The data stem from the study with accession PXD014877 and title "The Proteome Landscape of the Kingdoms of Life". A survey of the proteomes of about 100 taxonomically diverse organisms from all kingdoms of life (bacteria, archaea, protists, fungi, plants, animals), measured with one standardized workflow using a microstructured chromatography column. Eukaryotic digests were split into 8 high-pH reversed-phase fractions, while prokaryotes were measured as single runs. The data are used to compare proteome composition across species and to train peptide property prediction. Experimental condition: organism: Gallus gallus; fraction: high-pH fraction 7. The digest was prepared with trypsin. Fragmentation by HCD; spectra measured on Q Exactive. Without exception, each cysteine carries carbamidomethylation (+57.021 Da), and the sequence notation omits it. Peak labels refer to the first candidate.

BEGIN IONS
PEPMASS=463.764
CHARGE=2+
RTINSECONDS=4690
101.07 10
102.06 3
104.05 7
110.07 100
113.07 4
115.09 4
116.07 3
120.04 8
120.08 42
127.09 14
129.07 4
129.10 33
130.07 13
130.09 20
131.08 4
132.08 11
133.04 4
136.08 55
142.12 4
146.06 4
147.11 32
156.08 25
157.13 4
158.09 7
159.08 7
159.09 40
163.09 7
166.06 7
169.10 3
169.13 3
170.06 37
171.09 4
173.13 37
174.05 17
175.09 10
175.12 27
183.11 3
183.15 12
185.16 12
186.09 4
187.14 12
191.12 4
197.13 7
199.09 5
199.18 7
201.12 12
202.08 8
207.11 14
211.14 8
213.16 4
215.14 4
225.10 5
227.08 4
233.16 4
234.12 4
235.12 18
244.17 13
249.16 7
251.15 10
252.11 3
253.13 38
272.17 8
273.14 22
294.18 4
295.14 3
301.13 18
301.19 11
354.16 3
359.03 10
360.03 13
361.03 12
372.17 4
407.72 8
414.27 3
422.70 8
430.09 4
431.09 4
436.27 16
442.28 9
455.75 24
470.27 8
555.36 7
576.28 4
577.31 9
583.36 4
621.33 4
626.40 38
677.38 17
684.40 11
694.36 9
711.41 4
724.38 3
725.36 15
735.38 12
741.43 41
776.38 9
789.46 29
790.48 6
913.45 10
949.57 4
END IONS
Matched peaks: 175.12 is y1, 442.28 is y4, 555.36 is y5, 626.40 is y6, 789.46 is y7, 301.13 is b2, 372.17 is b3, 158.09 is y1-NH3, 354.16 is b3-H2O, 234.12 is b4-H2O(2+), 677.38 is b6-H2O, 273.14 is a2, 110.07 is Imm-H, 136.08 is Imm-Y
Call: HYAIPLGR
Reliability: 50%
Other contenders: HYALPLGR (confidence 50%)
Measured neutral mass: 925.513 Da